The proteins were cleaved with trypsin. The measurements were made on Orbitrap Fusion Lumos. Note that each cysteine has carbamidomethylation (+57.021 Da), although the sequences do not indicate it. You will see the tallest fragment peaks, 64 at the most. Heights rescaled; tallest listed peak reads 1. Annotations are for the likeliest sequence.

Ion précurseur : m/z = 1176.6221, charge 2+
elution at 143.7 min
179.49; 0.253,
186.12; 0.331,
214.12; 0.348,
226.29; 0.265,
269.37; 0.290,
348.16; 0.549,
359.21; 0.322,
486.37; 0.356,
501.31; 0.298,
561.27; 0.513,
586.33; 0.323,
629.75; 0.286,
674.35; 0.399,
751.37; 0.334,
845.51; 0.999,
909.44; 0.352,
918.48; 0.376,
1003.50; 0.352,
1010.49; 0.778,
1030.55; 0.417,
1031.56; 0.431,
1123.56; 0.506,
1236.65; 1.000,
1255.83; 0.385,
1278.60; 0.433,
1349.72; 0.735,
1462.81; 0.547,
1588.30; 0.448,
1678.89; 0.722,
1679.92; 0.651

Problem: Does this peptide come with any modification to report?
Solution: Negative.

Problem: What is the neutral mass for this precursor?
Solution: 2351.230 Da [(m/z − 1.00728) × 2].

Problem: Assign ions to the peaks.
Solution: 751.37 (y_6), 909.44 (y_8), 1010.49 (y_9), 1123.56 (y_10), 1236.65 (y_11), 1349.72 (y_12), 1462.81 (y_13), 1678.89 (y_15), 214.12 (b_2), 561.27 (b_5), 674.35 (b_6), 1003.50 (b_9), 186.12 (a_2), 348.16 (internal FEA)

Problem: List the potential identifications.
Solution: NVFEALSELIILTASHCLHGK (firm)